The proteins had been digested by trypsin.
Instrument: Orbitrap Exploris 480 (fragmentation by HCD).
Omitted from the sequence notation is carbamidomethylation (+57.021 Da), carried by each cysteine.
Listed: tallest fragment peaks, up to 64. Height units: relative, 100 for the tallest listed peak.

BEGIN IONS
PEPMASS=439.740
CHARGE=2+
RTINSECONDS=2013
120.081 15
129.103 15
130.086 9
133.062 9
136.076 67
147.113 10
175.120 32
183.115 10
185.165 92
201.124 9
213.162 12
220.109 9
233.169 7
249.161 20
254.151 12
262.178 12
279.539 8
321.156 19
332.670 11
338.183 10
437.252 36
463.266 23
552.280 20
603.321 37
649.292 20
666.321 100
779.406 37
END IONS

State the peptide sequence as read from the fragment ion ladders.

Neutral precursor mass: 877.465 Da, from m/z 439.740 at charge 2+.

y-ion series, C-terminus onward, starting at 19.018 (water plus a proton):
y1 175.120: +156.102 = R
y2 338.183: +163.063 = Y
y3 437.252: +99.069 = V
y4 552.280: +115.028 = D
y5 666.321: +114.041 = N
y6 779.406: +113.085 = L/I
From the last y ion to the intact peptide (MH+): 99.07 = V

The match is VLNDVYR (calculated mass 877.466 Da). Caveat: nothing in these steps tells L from I.

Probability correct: 0.99
Fragment ions: 666.321 = y5 | 185.165 = a2 | 136.076 = Y immonium | 779.406 = y6 | 437.252 = y3 | 175.120 = y1 | 552.280 = y4 | 649.292 = y5-NH3 | 321.156 = y2-NH3 | 213.162 = b2 | 338.183 = y2